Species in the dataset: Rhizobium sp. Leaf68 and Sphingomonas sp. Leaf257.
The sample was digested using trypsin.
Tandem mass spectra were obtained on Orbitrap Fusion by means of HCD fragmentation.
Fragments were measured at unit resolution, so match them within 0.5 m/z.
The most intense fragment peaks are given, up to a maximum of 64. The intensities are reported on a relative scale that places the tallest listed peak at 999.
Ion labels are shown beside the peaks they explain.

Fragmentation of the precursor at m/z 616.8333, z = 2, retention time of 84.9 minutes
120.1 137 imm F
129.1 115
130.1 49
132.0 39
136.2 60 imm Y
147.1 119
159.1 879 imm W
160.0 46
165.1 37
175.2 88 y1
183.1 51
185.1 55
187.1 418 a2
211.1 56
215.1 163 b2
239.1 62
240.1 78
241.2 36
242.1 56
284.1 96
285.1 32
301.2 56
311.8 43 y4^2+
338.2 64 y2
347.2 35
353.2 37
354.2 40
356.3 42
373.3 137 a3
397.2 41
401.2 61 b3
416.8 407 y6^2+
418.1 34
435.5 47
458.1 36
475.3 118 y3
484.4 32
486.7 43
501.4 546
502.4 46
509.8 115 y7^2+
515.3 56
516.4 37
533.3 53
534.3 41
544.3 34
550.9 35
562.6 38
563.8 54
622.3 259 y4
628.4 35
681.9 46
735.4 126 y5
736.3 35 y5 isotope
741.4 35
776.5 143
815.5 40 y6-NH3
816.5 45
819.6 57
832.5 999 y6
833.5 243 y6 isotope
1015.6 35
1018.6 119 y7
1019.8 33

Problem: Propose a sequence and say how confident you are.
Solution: TLWPLFHYR
Estimated probability: 0.99